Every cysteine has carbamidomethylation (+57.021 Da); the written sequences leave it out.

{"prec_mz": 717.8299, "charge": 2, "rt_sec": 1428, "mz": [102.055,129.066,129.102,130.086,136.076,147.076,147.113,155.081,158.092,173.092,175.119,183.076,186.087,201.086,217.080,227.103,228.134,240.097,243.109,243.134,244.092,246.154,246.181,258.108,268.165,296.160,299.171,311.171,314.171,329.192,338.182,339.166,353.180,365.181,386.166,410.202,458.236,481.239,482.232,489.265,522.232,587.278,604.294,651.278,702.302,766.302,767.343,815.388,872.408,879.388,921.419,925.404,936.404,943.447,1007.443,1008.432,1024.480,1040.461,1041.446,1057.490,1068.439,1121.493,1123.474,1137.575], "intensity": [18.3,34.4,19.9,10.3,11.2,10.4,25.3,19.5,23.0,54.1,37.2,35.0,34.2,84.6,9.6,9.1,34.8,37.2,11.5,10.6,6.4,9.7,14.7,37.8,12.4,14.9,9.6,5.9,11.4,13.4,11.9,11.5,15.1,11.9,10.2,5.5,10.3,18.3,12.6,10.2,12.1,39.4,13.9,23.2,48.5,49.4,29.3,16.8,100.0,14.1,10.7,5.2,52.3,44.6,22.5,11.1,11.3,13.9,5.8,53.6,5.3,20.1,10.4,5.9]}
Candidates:
1. EAINAGIDEEM[+15.9949]AR: almost certain, 99%
Mods: oxidation on M11
Formula: C57H95N17O24S
Theoretical neutral mass: 1433.6457 Da
Bonds covered: 10 of 12
Protein match: Pyruvate dehydrogenase E1 component subunit beta (PTTT1_LOCUS12162, A0A8J9T1Q3)
Protein's organism: Phaeodactylum tricornutum
Stretches of unproven order: E1-A2, E10-M11
Fragment assignments:
* 102.055 = a1
* 158.092 = y1-NH3
* 173.092 = a2
* 175.119 = y1
* 183.076 = b2-H2O
* 201.086 = b2
* 243.109 = internal NAG
* 246.154 = y2
* 296.160 = b3-H2O
* 299.171 = internal AIN
* 314.171 = b3
* 329.192 = y3-CH4SO
* 410.202 = b4-H2O
* 458.236 = y4-CH4SO
* 481.239 = b5-H2O
* 522.232 = y4
* 587.278 = y5-CH4SO
* 651.278 = y5
* 702.302 = y6-CH4SO
* 766.302 = y6
* 815.388 = y7-CH4SO
* 872.408 = y8-CH4SO
* 879.388 = y7
* 936.404 = y8
* 943.447 = y9-CH4SO
* 1007.443 = y9
* 1057.490 = y10-CH4SO
* 1121.493 = y10

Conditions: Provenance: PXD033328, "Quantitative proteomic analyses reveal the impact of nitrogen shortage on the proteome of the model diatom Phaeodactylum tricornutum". Sample species: Phaeodactylum tricornutum. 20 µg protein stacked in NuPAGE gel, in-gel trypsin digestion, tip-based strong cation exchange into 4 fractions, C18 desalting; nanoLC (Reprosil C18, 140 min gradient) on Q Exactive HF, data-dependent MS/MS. Conditions of this sample: strain: Pt1 CCMP2561; material: cells; time: 7 days. Peptides were generated by digestion with trypsin. Acquisition details: instrument Q Exactive HF, fragmentation HCD.